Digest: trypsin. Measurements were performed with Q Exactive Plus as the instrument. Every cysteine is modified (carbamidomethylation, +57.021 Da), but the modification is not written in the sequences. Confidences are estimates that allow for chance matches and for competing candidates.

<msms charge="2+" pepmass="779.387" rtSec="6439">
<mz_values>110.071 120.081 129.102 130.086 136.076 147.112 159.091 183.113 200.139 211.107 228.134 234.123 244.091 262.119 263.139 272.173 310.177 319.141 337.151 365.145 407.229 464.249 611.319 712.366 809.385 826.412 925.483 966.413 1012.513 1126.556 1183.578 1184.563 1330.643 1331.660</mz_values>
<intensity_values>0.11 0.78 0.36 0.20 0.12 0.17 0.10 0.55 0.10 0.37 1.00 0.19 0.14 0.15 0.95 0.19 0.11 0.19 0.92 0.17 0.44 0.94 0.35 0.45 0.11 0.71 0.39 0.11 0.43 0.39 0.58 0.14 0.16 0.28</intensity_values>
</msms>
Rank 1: LNFGNSVNTFGPYK (99%)
Molecular formula: C72H104N18O21
Calculated mass: 1556.7623 Da
Intensity explained: 70%
Backbone bonds with an ion: 12 of 13
Protein's organism: Plasmodium berghei
Precursor neutral mass: 1556.759 Da
Residues the ladder does not order: L1-N2
Peak assignments: y1 at 147.112, y2 at 310.177, y3 at 407.229, y4 at 464.249, y5 at 611.319, y6 at 712.366, y7 at 826.412, y8 at 925.483, y9 at 1012.513, y10 at 1126.556, y11 at 1183.578, y12 at 1330.643, b2 at 228.134, y1-H2O at 129.102, y1-NH3 at 130.086, y7-NH3 at 809.385, b2-NH3 at 211.107, a2 at 200.139, NF-CO internal at 234.123, NF internal at 262.119, NFG internal at 319.141, imm(F) at 120.081, imm(Y) at 136.076